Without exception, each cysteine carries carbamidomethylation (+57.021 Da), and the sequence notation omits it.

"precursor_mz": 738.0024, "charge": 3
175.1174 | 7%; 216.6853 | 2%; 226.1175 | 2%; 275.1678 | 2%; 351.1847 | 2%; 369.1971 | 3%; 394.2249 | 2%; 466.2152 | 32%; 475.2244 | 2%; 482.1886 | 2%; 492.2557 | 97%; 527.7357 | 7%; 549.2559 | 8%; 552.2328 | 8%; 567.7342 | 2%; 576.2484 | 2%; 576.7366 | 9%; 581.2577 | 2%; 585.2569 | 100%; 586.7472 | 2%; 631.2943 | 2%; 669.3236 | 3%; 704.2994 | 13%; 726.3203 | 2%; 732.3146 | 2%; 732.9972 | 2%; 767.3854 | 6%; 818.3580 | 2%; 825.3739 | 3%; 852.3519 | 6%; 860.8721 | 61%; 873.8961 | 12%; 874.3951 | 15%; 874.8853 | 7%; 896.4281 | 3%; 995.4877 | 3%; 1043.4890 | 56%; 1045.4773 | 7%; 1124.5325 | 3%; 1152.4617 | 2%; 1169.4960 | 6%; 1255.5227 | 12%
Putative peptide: GHRDPYGRDDPQGGPDPYGR
Assignment confidence: 90%
Also possible: none
Modified residues: none
Elemental formula: C93H134N32O32
Theoretical neutral mass: 2210.9842 Da
Explained intensity: 87%
Protein match: Uncharacterized protein (FRAAL1218, Q0RRE0)
Position in protein: 112-131
Taxon: Frankia alni
Order not shown by the fragments: G1-R3, G7-D9, P11-D16, P17-G19
Ion assignments: 585.2569 b10^2+; 492.2557 y4; 860.8721 b16^2+; 1043.4890 y10; 466.2152 b4; 874.3951 y16^2+ 13C; 704.2994 PYGRDD internal; 873.8961 y16^2+; 1255.5227 y12-H2O; 576.7366 b10-NH3^2+; 175.1174 y1; 527.7357 b9^2+; 852.3519 b16-NH3^2+; 1169.4960 b10; 825.3739 y15^2+; 475.2244 y4-NH3; 732.3146 p-NH3^3+; 351.1847 b3; 726.3203 b6; 1152.4617 b10-NH3; 576.2484 b10-H2O^2+; 226.1175 PQ internal

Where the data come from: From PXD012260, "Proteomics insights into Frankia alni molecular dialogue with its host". The sample was obtained from Frankia alni ACN14a. Sample conditions: strain: ACN14a. Cleavage enzyme: trypsin. Mass spectrometer: Q Exactive.